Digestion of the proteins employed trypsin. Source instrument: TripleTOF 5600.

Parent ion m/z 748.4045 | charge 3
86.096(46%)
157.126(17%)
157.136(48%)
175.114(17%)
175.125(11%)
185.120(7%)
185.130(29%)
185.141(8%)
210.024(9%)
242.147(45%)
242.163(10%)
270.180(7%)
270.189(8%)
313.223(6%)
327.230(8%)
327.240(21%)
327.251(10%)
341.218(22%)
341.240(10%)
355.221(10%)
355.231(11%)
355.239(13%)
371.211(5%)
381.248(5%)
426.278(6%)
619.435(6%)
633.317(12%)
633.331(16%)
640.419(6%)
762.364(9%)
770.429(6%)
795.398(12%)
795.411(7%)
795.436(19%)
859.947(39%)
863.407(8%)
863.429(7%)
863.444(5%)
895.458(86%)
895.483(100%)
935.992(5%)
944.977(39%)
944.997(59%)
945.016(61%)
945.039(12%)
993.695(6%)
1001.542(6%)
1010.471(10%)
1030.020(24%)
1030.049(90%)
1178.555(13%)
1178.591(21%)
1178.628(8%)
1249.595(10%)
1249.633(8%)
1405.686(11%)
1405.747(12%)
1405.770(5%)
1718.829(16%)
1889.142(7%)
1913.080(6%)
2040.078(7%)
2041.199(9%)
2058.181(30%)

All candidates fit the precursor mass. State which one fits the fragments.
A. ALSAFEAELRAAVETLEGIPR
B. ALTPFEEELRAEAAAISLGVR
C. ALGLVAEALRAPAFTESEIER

ALGLVAEALRAPAFTESEIER, labeled C. Matched ions (b and y): 2 for A, 2 for B and 16 for C.

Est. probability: 99%
Assignments: {"L/I immonium": 86.096, "a2+": 157.136, "b2+": 185.130, "b3+": 242.147, "GLV internal": 270.180, "LR internal": 270.189, "a4+": 327.240, "GLVA internal": 341.218, "b4+": 355.231, "y5+": 633.317, "y6+": 762.364, "y14++": 795.411, "y15++": 859.947, "y7+": 863.407, "y16++": 895.458, "y17-H2O++": 935.992, "y17++": 944.997, "y18++": 1001.542, "y8+": 1010.471, "y19++": 1030.049, "y10+": 1178.555, "y11+": 1249.595, "y12+": 1405.686}